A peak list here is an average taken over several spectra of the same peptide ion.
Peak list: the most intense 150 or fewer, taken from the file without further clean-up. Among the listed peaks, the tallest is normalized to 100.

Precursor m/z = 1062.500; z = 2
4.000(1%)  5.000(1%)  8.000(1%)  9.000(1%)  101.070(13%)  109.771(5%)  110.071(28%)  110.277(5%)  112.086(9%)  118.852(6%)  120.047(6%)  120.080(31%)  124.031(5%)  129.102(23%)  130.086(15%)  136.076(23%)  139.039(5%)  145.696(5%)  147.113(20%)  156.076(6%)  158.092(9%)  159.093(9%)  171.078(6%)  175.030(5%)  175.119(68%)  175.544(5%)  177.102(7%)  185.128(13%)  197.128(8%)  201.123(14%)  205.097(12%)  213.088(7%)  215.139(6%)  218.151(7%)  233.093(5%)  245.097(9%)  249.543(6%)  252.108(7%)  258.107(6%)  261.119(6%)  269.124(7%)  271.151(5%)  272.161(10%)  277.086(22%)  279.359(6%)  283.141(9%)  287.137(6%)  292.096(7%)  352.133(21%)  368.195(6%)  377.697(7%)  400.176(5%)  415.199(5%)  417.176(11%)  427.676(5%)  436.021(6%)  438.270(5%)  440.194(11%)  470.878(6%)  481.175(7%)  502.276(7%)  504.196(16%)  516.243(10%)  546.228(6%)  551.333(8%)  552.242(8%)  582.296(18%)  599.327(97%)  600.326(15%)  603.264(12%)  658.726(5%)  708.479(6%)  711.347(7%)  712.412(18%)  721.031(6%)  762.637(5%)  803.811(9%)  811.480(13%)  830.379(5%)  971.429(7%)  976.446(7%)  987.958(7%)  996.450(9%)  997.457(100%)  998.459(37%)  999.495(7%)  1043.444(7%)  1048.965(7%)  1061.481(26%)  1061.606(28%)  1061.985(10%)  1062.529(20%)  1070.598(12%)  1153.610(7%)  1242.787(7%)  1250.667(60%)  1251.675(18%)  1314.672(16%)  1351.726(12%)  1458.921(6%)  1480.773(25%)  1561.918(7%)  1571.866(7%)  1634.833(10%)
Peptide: GFM(+15.99)EVETPM(+15.99)MQVIPGGAAAR - 0.80 / GFM(+15.99)EVETPMM(+15.99)QVIPGGAAAR - 0.20
Too few site-determining ions to place the modification firmly.
Matched peaks (first sequence): 599.327 = y7; 175.119 = y1; 1250.667 = y13-CH4SO; 120.080 = imm F; 1480.773 = y15-CH4SO; 352.133 = b3; 1251.675 = y13-CH4SO iso1; 712.412 = y8; 582.296 = y7-NH3; 1314.672 = y13; 504.196 = internal-PM(+15.99)MQ; 600.326 = y7 iso1; 101.070 = imm Q; 811.480 = y9; 1351.726 = y14-CH4SO; 603.264 = internal-PM(+15.99)MQV; 205.097 = b2; 417.176 = b4-CH4SO; 516.243 = b5-CH4SO; 112.086 = imm R-NH3; 158.092 = y1-NH3; 283.141 = internal-PGGA; 177.102 = a2; 502.276 = y6; 1153.610 = y12-CH4SO; 481.175 = b4; 438.270 = internal-QVIP

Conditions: The material is from Escherichia coli. Precursor fragmentation: HCD.